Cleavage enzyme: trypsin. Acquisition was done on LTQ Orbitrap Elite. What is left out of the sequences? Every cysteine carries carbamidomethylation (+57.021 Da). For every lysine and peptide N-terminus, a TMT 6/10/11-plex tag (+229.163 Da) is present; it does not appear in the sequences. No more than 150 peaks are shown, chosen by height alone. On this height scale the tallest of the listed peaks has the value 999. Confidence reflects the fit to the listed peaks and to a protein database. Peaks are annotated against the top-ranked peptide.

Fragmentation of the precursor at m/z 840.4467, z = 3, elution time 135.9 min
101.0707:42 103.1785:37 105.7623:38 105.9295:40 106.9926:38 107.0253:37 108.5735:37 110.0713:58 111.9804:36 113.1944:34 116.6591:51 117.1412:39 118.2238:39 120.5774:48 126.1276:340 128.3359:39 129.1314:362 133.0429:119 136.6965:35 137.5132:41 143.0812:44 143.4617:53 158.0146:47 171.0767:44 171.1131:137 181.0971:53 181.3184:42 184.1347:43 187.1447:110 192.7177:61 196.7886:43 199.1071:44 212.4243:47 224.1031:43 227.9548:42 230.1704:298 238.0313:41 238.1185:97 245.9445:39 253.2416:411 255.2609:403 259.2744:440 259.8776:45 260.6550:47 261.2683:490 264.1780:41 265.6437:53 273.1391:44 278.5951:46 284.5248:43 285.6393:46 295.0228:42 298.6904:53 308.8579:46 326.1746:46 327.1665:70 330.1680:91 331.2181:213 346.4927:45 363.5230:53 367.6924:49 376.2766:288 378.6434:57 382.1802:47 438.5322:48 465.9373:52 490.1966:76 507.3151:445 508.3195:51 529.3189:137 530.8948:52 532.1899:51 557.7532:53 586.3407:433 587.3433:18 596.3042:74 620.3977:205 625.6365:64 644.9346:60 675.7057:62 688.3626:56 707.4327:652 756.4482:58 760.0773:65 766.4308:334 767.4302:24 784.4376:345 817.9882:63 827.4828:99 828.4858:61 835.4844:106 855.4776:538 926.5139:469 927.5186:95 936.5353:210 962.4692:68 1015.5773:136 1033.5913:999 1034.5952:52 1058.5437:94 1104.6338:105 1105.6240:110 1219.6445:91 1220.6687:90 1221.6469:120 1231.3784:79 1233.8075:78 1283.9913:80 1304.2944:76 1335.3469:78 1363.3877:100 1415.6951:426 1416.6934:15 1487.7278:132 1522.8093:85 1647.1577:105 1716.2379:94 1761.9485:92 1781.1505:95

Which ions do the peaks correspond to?
| m/z | ion |
|---|---|
| 376.28 | y1 +K |
| 507.32 | y2 +M |
| 620.40 | y3 +L |
| 707.43 | y4 +S |
| 835.48 | y5 +Q |
| 936.54 | y6 +T |
| 1033.59 | y7 +P |
| 1104.63 | y8 +A |
| 1219.64 | y9 +D |
| 331.22 | b1 +T |
| 529.32 | b3 +PT |
| 586.34 | b4 +G |
| 784.44 | b6 +PT |
| 855.48 | b7 +A |
| 926.51 | b8 +A |
| 1415.70 | b12 |
| 1015.58 | y7-H2O |
| 766.43 | b6-H2O |
| 756.45 | a6 |
| 827.48 | a7 |
| 143.08 | internal AA |
| 171.11 | internal PT-CO |
| 181.10 | internal PT-H2O |
| 199.11 | internal PT |
| 327.17 | internal PTQ |
| 330.17 | internal TLD |
| 490.20 | internal CTLD |
| 101.07 | imm. Q |
| 133.04 | imm. C(cam) |
| 230.17 | whole tag |
| 126.13 | tag reporter |
| 129.13 | tag reporter |
| 508.32 | y2 13C |
| 587.34 | b4 13C |
| 767.43 | b6-H2O 13C |
| 828.49 | a7 13C |
| 927.52 | b8 13C |
| 1034.60 | y7 13C |
| 1416.69 | b12 13C |

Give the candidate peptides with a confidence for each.
TPTGPTAACTLDAPTQSLMK - very high